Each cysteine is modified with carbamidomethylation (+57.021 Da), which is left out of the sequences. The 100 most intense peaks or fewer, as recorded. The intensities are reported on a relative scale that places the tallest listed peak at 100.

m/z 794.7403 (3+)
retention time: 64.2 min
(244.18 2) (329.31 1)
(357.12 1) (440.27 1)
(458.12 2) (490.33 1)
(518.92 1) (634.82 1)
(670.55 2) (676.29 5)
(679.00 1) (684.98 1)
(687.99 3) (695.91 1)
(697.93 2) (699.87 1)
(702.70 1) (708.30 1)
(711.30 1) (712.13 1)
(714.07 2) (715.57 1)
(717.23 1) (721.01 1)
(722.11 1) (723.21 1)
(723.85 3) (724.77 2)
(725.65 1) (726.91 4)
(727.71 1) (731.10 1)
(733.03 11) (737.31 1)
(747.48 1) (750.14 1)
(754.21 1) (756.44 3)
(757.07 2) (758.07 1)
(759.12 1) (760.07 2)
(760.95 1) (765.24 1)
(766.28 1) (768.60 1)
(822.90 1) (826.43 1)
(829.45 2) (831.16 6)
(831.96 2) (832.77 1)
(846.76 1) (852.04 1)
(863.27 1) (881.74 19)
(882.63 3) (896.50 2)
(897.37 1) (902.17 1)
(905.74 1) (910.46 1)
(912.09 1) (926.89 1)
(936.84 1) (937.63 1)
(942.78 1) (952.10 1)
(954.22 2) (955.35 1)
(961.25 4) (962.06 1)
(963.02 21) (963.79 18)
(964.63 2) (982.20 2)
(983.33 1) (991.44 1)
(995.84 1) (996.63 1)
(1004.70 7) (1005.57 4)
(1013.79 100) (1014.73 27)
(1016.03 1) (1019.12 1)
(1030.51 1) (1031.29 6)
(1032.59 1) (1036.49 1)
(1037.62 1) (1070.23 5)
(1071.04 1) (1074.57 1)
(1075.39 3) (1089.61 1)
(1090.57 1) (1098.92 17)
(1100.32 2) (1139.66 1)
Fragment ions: y17 2+ = 1013.79; y16 2+ = 963.02; y15 2+ = 881.74; y19 2+ = 1098.92; y19 3+ = 733.03; y17-H2O 2+ = 1004.70; y14 2+ = 831.16; y17 3+ = 676.29; y18 2+ = 1070.23; y12 2+ = 723.85; y20 3+ = 756.44; y16-H2O 2+ = 954.22
Sequence: DAGITYTLTGHSERRTIFKES (0.99)
Mods: none
Formula: C103H164N30O35
Theoretical neutral mass: 2381.1975 Da
Mass error: +0.6 ppm
Bond coverage: 8 of 20
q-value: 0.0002
From protein: Triosephosphate isomerase (tpi1, P07669)
Protein positions: 85-105
Neutral mass: 2381.199 Da
Residues the ladder does not order: L8-T9, G10-S21

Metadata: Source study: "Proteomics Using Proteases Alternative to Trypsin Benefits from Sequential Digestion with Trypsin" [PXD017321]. The biological source of the sample is Schizosaccharomyces pombe OY26. Sample details: strain: oy26; material: whole cell lysate; extract: in-gel digest with AspN. Proteins were subjected to digestion with Asp-N. The measurements used LTQ Orbitrap Elite as the mass spectrometer and CID for fragmentation. Fragment tolerance: 0.5 m/z.